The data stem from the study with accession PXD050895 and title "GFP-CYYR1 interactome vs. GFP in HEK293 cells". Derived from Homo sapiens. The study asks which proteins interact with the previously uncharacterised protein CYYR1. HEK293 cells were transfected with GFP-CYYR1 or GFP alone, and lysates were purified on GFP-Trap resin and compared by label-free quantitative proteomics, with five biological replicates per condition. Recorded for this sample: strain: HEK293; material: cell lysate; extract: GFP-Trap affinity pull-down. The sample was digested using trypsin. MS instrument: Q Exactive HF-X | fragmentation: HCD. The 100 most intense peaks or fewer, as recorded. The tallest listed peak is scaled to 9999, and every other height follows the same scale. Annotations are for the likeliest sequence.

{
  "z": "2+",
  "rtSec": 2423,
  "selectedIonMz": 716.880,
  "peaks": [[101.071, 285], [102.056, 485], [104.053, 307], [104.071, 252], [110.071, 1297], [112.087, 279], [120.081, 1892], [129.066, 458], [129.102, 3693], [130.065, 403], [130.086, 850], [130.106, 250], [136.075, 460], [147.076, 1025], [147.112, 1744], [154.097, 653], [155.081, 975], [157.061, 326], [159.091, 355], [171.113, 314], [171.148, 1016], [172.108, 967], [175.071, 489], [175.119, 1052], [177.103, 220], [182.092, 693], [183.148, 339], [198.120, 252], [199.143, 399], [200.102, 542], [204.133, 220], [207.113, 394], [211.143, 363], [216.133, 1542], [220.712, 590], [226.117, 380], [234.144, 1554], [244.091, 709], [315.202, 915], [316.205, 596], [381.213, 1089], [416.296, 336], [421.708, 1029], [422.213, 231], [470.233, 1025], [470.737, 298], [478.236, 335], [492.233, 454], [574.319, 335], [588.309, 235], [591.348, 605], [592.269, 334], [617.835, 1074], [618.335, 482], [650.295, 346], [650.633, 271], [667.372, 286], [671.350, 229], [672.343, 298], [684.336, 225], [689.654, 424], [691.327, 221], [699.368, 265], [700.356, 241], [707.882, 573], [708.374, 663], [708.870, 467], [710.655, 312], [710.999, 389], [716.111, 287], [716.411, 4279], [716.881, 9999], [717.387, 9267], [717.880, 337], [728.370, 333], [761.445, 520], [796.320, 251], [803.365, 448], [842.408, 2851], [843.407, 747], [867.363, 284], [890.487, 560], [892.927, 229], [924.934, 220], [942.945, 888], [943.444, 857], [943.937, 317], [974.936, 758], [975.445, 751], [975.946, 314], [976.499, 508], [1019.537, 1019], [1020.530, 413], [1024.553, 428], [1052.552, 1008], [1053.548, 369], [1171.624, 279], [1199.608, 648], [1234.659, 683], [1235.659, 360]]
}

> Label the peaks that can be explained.
* 102.056 = E immonium
* 112.087 = R-NH3 immonium
* 120.081 = F immonium
* 129.102 = y_1-H2O+
* 130.086 = y_1-NH3+
* 130.106 = y_1-H2O+ M+1
* 147.112 = y_1+
* 216.133 = y_2-H2O+
* 234.144 = y_2+
* 381.213 = y_3+
* 421.708 = b_8++
* 422.213 = b_8++ M+1
* 470.233 = b_9++
* 470.737 = b_9++ M+1
* 574.319 = y_5-NH3+
* 591.348 = y_5+
* 671.350 = b_6+
* 707.882 = precursor-H2O++
* 708.374 = precursor-NH3++
* 708.870 = precursor-NH3++ M+1
* 716.881 = precursor++
* 717.387 = precursor++ M+1
* 728.370 = b_7+
* 842.408 = b_8+
* 843.407 = b_8+ M+1
* 1024.553 = a_10+
* 1052.552 = b_10+
* 1053.548 = b_10+ M+1
* 1171.624 = a_11+
* 1199.608 = b_11+

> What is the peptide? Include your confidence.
{"RAESLNGNPLFSK": "99%"}
Probable co-eluting peptide: VVSKEESIVSSLR, charge 2, m/z 716.90; its peaks: y_1+ 175.119, b_2+ 199.143, y_7+ 761.445, y_8+ 890.487, y_9+ 1019.537, y_11+ 1234.659